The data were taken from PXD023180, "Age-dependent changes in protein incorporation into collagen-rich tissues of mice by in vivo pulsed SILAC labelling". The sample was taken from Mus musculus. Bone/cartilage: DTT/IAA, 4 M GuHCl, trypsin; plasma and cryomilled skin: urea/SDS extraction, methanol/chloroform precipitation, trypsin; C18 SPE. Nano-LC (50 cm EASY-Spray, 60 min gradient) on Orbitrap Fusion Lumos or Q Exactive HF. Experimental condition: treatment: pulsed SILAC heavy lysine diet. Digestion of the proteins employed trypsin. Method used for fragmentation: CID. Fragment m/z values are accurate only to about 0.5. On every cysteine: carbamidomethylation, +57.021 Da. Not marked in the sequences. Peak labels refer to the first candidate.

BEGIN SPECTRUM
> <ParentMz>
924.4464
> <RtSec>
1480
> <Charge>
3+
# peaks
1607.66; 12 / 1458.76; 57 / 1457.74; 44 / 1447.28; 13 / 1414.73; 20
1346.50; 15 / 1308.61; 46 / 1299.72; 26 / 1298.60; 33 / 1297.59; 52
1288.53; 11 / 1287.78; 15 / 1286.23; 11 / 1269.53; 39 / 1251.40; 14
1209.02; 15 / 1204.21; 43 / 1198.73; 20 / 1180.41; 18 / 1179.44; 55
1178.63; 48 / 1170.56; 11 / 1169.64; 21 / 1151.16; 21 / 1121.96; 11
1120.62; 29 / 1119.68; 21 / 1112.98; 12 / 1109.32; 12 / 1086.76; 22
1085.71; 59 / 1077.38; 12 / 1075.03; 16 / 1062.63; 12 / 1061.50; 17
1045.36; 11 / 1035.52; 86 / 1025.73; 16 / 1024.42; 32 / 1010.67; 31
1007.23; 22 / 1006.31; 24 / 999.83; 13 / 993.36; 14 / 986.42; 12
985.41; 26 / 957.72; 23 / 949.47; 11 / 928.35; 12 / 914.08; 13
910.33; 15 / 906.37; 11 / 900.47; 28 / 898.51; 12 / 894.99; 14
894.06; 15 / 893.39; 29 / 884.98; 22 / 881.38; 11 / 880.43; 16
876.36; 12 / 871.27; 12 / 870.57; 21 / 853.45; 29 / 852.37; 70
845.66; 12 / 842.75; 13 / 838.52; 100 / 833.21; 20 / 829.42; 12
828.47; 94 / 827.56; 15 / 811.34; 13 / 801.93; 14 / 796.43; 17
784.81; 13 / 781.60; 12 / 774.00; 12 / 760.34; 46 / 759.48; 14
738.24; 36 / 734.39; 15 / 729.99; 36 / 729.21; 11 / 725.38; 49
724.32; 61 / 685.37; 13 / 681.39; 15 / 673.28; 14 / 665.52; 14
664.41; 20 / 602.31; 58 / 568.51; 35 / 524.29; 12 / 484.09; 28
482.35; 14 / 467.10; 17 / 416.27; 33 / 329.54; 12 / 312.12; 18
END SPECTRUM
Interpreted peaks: 724.32 is y7; 852.37 is y9; 681.39 is y15^2+; 738.24 is y16^2+; 801.93 is y18^2+; 845.66 is y19^2+; 894.06 is y20^2+; 1085.71 is y25^2+; 1178.63 is y27^2+; 416.27 is b4; 602.31 is b6; 760.34 is b8; 928.35 is b10; 985.41 is b11; 1297.59 is b15; 734.39 is b17^2+; 1024.42 is b24^2+; 1061.50 is y11-18; 685.37 is b7-18; 910.33 is b10-18; 1169.64 is b13 or y27-18^2+; 853.45 is y9 isotope; 986.42 is b11 isotope; 1062.63 is y11-18 isotope; 1298.60 is b15 isotope
Match: SGDRGETGPAGPSGAP(+15.99)GPAGARGAP(+15.99)GPQGPR
Chance of being right: 0.65
Measured neutral mass: 2770.317 Da